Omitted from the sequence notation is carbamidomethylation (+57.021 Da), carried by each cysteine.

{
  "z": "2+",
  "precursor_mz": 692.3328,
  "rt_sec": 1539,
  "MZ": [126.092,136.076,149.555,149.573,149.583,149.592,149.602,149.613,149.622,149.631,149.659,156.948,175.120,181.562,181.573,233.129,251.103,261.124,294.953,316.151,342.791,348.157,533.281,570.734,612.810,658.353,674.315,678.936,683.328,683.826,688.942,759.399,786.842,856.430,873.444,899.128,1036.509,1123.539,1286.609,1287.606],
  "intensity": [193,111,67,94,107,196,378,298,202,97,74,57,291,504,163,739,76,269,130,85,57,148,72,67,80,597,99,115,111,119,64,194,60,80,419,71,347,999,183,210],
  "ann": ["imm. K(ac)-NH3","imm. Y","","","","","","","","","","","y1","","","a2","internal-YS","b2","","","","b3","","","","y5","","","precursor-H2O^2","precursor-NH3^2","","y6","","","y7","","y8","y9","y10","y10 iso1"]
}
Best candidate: PYSYNTPTK[Acetyl]DR
Probability: 99%
Monoisotopic mass: 1382.6466 Da
Backbone bonds with an ion: 7 of 10
From protein: GTPase-activating protein SAC7 (SAC7, P17121)
Location: 68-78
Protein's organism: Saccharomyces cerevisiae
Observed mass: 1382.651 Da
Order not shown by the fragments: P7-D10

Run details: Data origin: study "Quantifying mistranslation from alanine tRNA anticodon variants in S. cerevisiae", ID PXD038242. In terms of species, the sample is from Saccharomyces cerevisiae. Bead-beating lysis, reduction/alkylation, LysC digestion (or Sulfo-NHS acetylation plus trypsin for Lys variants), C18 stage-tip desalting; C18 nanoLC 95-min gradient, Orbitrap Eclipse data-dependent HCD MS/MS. Conditions of this sample: material: cells; medium: medium lacking leucine and uracil. Enzymatic digestion was performed using trypsin. MS2 spectra: HCD, acquired on Orbitrap Eclipse.